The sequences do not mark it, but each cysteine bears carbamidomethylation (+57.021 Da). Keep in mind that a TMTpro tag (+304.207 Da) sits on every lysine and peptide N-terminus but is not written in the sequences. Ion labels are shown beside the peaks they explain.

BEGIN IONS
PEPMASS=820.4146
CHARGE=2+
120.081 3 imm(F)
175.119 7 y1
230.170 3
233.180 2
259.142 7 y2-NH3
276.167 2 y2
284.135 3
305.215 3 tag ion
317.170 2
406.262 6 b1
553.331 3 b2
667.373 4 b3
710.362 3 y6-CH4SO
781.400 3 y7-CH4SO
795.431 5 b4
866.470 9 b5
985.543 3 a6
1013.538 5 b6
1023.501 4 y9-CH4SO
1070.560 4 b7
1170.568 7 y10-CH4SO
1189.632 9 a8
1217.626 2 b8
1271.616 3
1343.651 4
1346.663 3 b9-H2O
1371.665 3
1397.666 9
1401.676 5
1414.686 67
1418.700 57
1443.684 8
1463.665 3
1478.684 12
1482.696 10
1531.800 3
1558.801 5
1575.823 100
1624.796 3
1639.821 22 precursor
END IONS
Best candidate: TFNQAFGFM[+15.9949]TR [90%]
PTMs: oxidation on M9 | Precursor mass error: -0.2 ppm | Intensity explained: 27% | Cleavages seen: 10 of 10 | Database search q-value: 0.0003 | From protein: 4a-hydroxytetrahydrobiopterin dehydratase (PCBD2, A0A9F5J3U5) | Protein positions: 55-65 | Species: Python bivittatus

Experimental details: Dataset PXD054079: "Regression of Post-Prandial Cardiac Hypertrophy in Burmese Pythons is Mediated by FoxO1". The sample analysed here came from Python bivittatus. Sample details: material: heart ventricle tissue; mixed: pooled feeding timepoints (TMT multiplex). The digest was prepared with trypsin. The mass spectrometer used for acquisition was Q Exactive HF-X. Processing: isotope clusters collapsed and converted to charge 1; other peaks left as measured.